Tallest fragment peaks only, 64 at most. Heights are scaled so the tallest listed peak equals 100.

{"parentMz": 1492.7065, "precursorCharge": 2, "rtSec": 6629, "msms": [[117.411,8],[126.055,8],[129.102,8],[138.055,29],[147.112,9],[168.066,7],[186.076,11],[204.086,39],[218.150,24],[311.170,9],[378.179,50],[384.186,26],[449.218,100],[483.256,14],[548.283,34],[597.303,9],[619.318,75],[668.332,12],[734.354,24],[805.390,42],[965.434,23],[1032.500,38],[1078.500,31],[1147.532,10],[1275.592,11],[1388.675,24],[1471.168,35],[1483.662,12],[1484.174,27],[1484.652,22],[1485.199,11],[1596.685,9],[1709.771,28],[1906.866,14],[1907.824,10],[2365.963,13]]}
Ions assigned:
147.112: y1 +K
218.150: y2 +A
378.179: y3 +C[+57.0215]
449.218: y4 +A
548.283: y5 +V
619.318: y6 +A
734.354: y7 +D
805.390: y8 +A
1032.500: y10 +NI
1147.532: y11 +D
1275.592: y12 +Q
1388.675: y13 +L
1906.866: y18
384.186: b4
483.256: b5 +V
597.303: b6 +N
668.332: b7 +A
965.434: b9 +C[+57.0215]H
1078.500: b10 +L
1483.662: b14
1709.771: b16 +LL
129.102: y1-H2O
1484.174: p-NH3^2+
Assignment: [+57.0215]-TPGAVNAC[+57.0215]HLSC[+57.0215]SALLQDNIADAVAC[+57.0215]AK, 70%

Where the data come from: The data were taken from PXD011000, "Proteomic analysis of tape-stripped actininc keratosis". The sample was obtained from Homo sapiens. Sample conditions: material: skin stratum corneum (tape strip); clinical group: normal skin. Cleaved with trypsin. Instrument used: Q Exactive. Fragmentation used: HCD.